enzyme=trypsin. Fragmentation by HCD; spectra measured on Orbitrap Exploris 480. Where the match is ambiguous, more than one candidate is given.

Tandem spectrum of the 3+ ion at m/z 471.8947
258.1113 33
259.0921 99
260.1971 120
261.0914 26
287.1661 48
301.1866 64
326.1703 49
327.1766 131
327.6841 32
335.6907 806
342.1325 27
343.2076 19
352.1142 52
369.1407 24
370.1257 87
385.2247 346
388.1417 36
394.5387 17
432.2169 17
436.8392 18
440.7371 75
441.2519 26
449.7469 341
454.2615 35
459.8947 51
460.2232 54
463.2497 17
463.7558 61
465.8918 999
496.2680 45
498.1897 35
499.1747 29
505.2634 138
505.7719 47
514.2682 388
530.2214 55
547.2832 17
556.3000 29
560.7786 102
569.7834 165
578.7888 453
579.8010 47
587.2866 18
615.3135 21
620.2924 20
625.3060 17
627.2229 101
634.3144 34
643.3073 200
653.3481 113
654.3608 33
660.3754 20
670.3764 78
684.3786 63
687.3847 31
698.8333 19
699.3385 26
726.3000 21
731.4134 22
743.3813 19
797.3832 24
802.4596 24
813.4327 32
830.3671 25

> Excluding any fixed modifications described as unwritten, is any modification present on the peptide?
No, none to report.

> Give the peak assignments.
* 287.1661 = y5^2+
* 670.3764 = y6
* 335.6907 = y6^2+
* 385.2247 = y7^2+
* 449.7469 = y8^2+
* 514.2682 = y9^2+
* 578.7888 = y10^2+
* 643.3073 = y11^2+
* 258.1113 = b2
* 620.2924 = b11^2+
* 556.3000 = y5-NH3
* 653.3481 = y6-NH3
* 327.1766 = y6-NH3^2+
* 440.7371 = y8-H2O^2+
* 505.2634 = y9-H2O^2+
* 569.7834 = y10-H2O^2+
* 634.3144 = y11-H2O^2+
* 369.1407 = b3-H2O
* 370.1257 = b3-NH3
* 498.1897 = b4-H2O
* 499.1747 = b4-NH3
* 627.2229 = b5-H2O
* 726.3000 = b6-H2O
* 465.8918 = precursor-H2O^3+
* 259.0921 = EE internal
* 326.1703 = EVP internal

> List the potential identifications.
1) QEEEEVPGANRR: 99%

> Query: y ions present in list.
y5, y6, y7, y8, y9, y10 and y11.

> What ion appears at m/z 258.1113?
The ion observed at m/z 258.1113 is b2. It represents the first 2 residues (QE), charge 1+.

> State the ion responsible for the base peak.
The peak at m/z 465.8918 is precursor-H2O^3+: the whole peptide after loss of water.

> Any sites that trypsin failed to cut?
Missed cleavage count: 1; located after R11.